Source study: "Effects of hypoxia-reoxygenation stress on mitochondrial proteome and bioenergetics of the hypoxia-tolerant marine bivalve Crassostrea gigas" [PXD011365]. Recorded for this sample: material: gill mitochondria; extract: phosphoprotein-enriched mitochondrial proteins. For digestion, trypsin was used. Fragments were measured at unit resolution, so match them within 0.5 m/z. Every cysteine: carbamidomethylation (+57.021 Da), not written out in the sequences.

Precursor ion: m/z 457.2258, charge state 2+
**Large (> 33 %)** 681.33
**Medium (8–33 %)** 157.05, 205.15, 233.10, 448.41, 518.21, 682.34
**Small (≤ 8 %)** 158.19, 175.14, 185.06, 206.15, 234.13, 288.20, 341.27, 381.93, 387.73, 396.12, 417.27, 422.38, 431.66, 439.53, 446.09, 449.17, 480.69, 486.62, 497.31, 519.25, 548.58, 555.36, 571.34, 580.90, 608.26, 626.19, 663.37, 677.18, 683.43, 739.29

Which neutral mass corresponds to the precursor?
Multiplying (m/z − 1.00728) by 2 gives a neutral mass of 912.437 Da.

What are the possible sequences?
TMYTEIR (0.99)

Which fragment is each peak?
* 288.20 = y_2
* 417.27 = y_3
* 518.21 = y_4
* 681.33 = y_5
* 341.27 = y_5^2
* 233.10 = b_2
* 396.12 = b_3
* 497.31 = b_4
* 626.19 = b_5
* 157.05 = y_1-H2O
* 205.15 = a_2
* 448.41 = precursor-H2O^2
* 519.25 = y_4 iso1
* 682.34 = y_5 iso1